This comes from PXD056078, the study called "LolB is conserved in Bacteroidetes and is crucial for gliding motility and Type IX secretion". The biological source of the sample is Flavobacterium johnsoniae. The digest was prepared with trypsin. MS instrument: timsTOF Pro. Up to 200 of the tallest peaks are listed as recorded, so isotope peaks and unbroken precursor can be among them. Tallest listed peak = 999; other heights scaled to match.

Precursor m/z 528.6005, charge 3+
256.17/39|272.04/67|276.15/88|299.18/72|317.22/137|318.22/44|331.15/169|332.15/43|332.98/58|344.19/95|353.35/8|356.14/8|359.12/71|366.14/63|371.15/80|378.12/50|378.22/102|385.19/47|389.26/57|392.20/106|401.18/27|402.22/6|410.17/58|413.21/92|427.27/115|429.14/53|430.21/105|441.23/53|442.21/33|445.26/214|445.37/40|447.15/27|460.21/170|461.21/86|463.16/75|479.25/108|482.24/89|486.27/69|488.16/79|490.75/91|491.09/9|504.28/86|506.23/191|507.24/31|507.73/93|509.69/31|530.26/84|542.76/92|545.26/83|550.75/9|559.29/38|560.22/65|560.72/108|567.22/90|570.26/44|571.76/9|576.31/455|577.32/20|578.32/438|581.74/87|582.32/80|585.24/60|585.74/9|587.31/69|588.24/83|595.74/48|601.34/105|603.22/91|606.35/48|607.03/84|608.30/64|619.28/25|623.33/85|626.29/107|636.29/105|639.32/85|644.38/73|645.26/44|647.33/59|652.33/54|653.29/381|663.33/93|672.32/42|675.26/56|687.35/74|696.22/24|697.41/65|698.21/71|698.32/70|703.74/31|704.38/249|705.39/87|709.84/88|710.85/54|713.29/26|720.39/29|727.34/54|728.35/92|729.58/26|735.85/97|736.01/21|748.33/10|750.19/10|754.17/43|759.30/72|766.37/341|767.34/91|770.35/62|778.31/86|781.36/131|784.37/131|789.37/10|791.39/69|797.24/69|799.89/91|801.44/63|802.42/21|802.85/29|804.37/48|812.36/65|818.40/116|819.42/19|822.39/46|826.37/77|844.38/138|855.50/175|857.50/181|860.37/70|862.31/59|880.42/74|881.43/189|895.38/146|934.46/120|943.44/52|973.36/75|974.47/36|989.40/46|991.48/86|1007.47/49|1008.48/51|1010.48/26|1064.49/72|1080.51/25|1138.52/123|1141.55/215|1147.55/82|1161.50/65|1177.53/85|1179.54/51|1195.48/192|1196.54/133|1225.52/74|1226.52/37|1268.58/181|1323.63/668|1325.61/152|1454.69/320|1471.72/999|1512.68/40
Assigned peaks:
m/z 317.22: y3+ +AVK
m/z 576.31: y5+ +MQ
m/z 704.38: y6+ +Q
m/z 818.40: y7+ +N
m/z 1080.51: y9+ +FD
m/z 1323.63: y11+ +KD
m/z 735.85: y12++ +F
m/z 389.26: b3+ +IFK
m/z 504.28: b4+ +D
m/z 766.37: b6+ +FD
m/z 880.42: b7+ +N
m/z 1008.48: b8+ +Q
m/z 570.26: b9++ +M
m/z 559.29: y5-NH3+
m/z 687.35: y6-NH3+
m/z 1177.53: y10-H2O+
m/z 727.34: y12-NH3++
m/z 486.27: b4-H2O+
m/z 318.22: y3+ M+1
m/z 577.32: y5+ M+1
m/z 705.39: y6+ M+1
Putative peptide: IFKDFDNQMQAVK [0.99]
Modifications: none
Mass error: -1.1 ppm
Intensity explained: 19%
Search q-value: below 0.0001
Residues the ladder does not order: F5-D6, A11-K13